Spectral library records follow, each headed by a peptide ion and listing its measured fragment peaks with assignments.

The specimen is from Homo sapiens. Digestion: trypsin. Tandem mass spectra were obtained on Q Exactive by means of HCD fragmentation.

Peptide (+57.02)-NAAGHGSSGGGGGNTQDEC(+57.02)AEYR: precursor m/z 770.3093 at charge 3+
101.071 14 immonium Q
102.055 20 immonium E
110.071 32 immonium H
115.087 5
119.082 4
127.050 24 int(GS-H2O)
129.066 4 int(AG)
129.103 10
130.087 6
136.076 10 immonium Y
138.055 4
144.077 14 a1
145.061 6 int(GS)
147.114 18
156.077 4
158.092 11 y1-NH3
167.093 17 int(GH-CO)
172.072 20 b1
175.119 31 y1
181.060 5
195.089 4 int(GH)
203.102 5
204.088 5
212.103 6 int(TQ-H2O)
213.123 5
215.114 32 a2
216.098 11 int(NT)
217.082 5 int(DE-CO)
230.114 11 int(TQ)
243.109 47 b2
245.075 5 int(DE)
255.108 5
275.049 45
338.182 43 y2
437.188 10
438.246 18
459.265 13
467.222 15 y3
538.265 20 y4
617.827 6
618.326 19
620.261 9 b15^2+
623.275 9
686.352 48
686.852 100
698.296 27 y5
710.277 5
716.855 13
717.360 36
748.345 10
761.336 5
783.353 5
827.340 24 y6
853.357 6 b10
893.337 5 b11-NH3
942.362 49 y7
967.402 12 b12
1024.410 11 b13
1053.392 6 y8-NH3
1070.420 24 y8
1138.460 13 b14
1156.446 10
1171.459 11 y9
1285.498 5 y10
Probability correct: 90%

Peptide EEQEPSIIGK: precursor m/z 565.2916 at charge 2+
101.071 18 immonium Q
102.055 9 a1
110.071 4
117.066 3
118.050 20
120.081 8
129.066 6
129.102 13 y1-H2O
130.050 3
130.087 5 y1-NH3
136.076 4
143.118 7
145.061 3
147.113 7 y1
167.081 6
173.129 53
175.120 5
185.092 6
186.124 5 y2-H2O
187.108 3 y2-NH3
195.077 9
201.124 59
204.134 28 y2
213.087 10
213.122 3
219.134 6
223.072 2
230.115 3
231.100 13 a2
231.134 88
240.098 7
241.082 30 b2-H2O
258.109 19
259.094 3 b2
259.129 39
280.166 4 int(PSI-H2O)
288.156 4
298.176 11 int(PSI)
306.167 8
307.697 3 y6^2+
317.219 17 y3
328.150 100
341.143 3
346.161 36
351.130 2
352.115 3
369.141 21 b3-H2O
381.214 2
383.265 3
401.216 2
409.208 3
411.261 4 int(PSII)
413.238 4
427.239 2 y8-H2O^2+
430.301 4 y4
441.236 10
498.183 4 b4-H2O
517.335 3 y5
596.378 2 y6-H2O
614.388 40 y6
725.418 4 y7-H2O
743.433 7 y7
854.465 5 y8-NH3
871.487 4 y8
Probability correct: 99%

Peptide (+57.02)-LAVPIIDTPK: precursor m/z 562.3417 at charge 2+
101.071 2
110.072 6
120.081 18
127.087 2
129.103 9 y1-H2O
130.065 2
130.087 4 y1-NH3
136.076 5
143.118 100 a1
147.113 6 y1
159.092 2
166.087 1
167.093 2
169.134 5 int(VP-CO)
173.129 8
175.120 4
183.150 12 int(PI-CO)
185.166 3
197.129 8 int(VP)
201.124 4 int(ID-CO)
211.145 10 int(PI)
214.155 82 a2
226.155 3 y2-H2O
229.118 2 int(ID)
230.077 5
242.150 99 b2
244.166 11 y2
256.202 2
285.157 2
301.187 3
312.157 2
324.227 4 int(PII)
330.163 1
341.219 8 b3
345.215 8 y3
392.236 3 y7^2+
427.220 3 int(IDTP)
434.228 2
439.256 7 int(PIID)
442.231 3 y4-H2O
460.241 5 y4
512.308 2
522.296 4
540.302 8 int(PIIDT)
573.327 7 y5
639.368 2
670.391 5
686.412 2 y6
712.367 2
765.451 4 y7-H2O
783.462 45 y7
882.532 13 y8
953.569 7 y9
Probability correct: 85%

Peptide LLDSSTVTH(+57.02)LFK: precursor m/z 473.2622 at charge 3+
101.071 5
102.055 5
110.072 7 immonium H
115.050 5
116.071 5
120.081 36 immonium F
127.087 7
129.065 4
129.102 29 y1-H2O
130.050 11
130.086 23 y1-NH3
132.102 9
133.086 9
136.076 3
141.102 13
143.118 27
147.076 5
147.113 29 y1
157.061 9
167.093 24
169.098 10
171.077 6
173.129 10
175.072 30
175.119 11
183.112 9
185.056 12
186.124 72
189.088 3
199.181 100 a2
201.123 23
203.066 19
214.118 12
227.175 13 b2
229.118 14
254.077 7
256.202 6
258.109 5
272.088 14
288.203 5
294.181 14 y2
296.136 11
308.170 7
355.126 7
373.136 13
407.264 3 y3
409.217 9 int(TH(+57.02)L)
429.266 7
495.275 3 y8^2+
538.791 6 y9^2+
539.291 7 y9^2+ iso1
586.370 16
596.301 7 y10^2+
601.344 10 y4
609.328 6
652.847 3 y11^2+
696.370 3
702.393 27 y5
733.437 49
785.332 3
801.466 15 y6
842.491 9
902.509 10 y7
989.536 8 y8
Probability correct: 90%

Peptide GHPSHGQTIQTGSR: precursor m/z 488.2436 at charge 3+
101.071 26 immonium Q
102.055 7
110.071 58 immonium H
115.087 7
122.071 22
129.066 6
129.102 82
130.086 10
136.076 8
143.118 47
147.059 8
147.113 18
150.066 17
158.092 10 y1-NH3
167.093 100 a2
169.061 6
175.119 27 y1
184.108 8
185.092 9 int(PS)
186.087 7 int(GQ)
187.144 10
203.102 9
226.118 6
230.114 7 int(QT)
244.129 5
244.622 11
258.620 9 b5^2+
260.197 7
287.130 8 b6^2+
292.140 9 b3
295.645 9
303.149 9
315.182 13
319.172 13 y3
333.191 9
337.161 10
351.159 22 b7^2+
359.204 6
373.713 7
379.174 7 b4
379.670 5
392.678 26 b8-H2O^2+
401.683 12 b8^2+
402.178 8
413.228 14
420.220 33 y4
435.227 6
435.738 13
501.249 10
530.269 9 y5-H2O
531.254 14 y5-NH3
543.288 13
548.279 48 y5
573.246 6
609.832 6
618.322 13
634.823 6 y12^2+
661.366 15 y6
673.294 31
762.410 19 y7
784.350 6 b8-H2O
801.391 6
802.378 6
947.486 7 y9
Probability correct: 99%